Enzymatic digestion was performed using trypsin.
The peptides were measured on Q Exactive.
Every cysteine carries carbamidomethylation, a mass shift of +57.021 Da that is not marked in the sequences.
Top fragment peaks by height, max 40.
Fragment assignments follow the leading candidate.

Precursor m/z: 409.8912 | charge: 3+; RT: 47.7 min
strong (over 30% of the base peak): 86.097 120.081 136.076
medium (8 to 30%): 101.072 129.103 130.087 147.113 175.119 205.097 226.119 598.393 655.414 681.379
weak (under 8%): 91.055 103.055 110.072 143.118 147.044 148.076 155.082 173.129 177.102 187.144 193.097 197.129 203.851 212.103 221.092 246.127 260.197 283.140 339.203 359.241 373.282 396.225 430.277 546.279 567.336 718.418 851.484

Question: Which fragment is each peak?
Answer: 86.097 Imm-L/I | 110.072 Imm-H | 120.081 Imm-F | 175.119 y(1) | 177.102 a(2) | 205.097 b(2) | 359.241 y(3) | 430.277 y(4) | 567.336 y(5) | 681.379 y(6) | 851.484 y(8)

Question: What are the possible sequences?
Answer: FGATGLNHALAR
Estimated probability: 0.99

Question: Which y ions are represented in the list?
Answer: y1, y3, y4, y5, y6 and y8.

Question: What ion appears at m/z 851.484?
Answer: m/z 851.484: y(8), the last 8 residues (GLNHALAR), charge 1+.

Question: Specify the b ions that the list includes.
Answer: b2.